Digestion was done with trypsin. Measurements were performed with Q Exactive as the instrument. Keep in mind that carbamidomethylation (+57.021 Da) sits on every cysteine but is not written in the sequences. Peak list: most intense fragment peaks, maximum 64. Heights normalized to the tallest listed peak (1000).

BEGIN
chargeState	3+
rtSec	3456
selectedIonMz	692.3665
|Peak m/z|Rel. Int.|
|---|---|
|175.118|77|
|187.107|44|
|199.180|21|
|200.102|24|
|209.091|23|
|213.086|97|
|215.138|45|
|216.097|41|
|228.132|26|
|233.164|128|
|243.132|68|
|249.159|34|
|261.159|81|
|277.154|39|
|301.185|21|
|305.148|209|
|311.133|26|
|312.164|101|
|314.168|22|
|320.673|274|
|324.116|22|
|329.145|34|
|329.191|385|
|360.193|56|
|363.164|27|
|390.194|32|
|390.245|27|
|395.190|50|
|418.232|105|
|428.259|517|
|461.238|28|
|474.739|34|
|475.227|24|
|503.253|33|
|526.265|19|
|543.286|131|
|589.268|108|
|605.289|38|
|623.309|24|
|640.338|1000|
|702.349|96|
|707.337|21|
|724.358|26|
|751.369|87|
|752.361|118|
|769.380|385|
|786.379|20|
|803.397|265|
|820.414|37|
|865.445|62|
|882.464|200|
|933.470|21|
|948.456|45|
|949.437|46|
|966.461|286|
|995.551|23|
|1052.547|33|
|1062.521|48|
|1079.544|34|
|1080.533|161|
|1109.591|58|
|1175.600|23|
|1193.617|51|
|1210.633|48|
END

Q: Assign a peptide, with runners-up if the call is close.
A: FLEAQYLTGGLIEPDVPGR (prob. 0.99)

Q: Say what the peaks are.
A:
- y1, 175.118
- AQ internal, 200.102
- PD internal, 213.086
- LT internal, 215.138
- TGG internal, 216.097
- GGL internal, 228.132
- a2, 233.164
- LE internal, 243.132
- YL-28 internal, 249.159
- b2, 261.159
- YL internal, 277.154
- EAQ-18 internal, 311.133
- y3-17, 312.164
- LEA internal, 314.168
- y6(2+), 320.673
- EAQ internal, 329.145
- y3, 329.191
- AQY internal, 363.164
- y4, 428.259
- b4, 461.238
- y5-17, 526.265
- y5, 543.286
- y6-17, 623.309
- y6, 640.338
- a6, 724.358
- y7-18, 751.369
- b6, 752.361
- y7, 769.380
- b7, 865.445
- y8, 882.464
- y9, 995.551
- b10-18, 1062.521
- b10, 1080.533
- y11, 1109.591
- b11-18, 1175.600
- b11, 1193.617
- y12, 1210.633

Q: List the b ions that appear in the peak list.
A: b2, b4, b6, b7, b10 and b11.

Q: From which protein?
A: Plectin (PLEC, A0A8P0N4L2), residues 4543 to 4561.

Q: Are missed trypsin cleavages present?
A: No site was missed.

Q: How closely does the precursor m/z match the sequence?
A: Error in ppm: +2.0 (calculated m/z 692.3651).